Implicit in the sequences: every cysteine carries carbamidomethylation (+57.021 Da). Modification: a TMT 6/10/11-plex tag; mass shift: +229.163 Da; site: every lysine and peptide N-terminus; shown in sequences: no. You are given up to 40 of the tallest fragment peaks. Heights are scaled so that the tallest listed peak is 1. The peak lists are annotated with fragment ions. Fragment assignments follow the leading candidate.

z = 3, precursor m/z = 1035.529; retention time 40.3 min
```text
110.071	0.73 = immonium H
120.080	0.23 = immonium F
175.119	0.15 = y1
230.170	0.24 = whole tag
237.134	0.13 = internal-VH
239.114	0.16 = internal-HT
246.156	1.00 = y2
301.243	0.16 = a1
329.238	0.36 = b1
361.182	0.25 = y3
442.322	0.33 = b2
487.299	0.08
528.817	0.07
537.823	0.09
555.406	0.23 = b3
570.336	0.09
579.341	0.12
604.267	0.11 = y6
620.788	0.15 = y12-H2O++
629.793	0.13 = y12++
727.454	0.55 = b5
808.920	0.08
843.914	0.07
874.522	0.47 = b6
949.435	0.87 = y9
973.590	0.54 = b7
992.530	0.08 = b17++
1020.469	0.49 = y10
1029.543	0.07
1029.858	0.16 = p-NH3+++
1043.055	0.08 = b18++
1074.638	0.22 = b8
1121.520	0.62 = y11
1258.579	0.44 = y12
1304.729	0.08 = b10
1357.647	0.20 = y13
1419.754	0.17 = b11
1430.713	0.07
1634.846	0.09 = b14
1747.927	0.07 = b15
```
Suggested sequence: VILGDFVTTEDGTGIVHTAPTFGADDAR 0.99
Modified residues: only the fixed ones
Monoisotopic mass: 3103.5665 Da
Bond coverage: 19 of 27
From protein: Isoleucine--tRNA ligase (ileS, A0AAD0YX32)

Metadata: The sample comes from Chryseobacterium sp. P567. Sample conditions: strain: WX1; material: cells; time: 24 h; medium: doxycycline degradation medium. Cleaved with trypsin. Acquisition details: instrument Orbitrap Exploris 480, fragmentation HCD.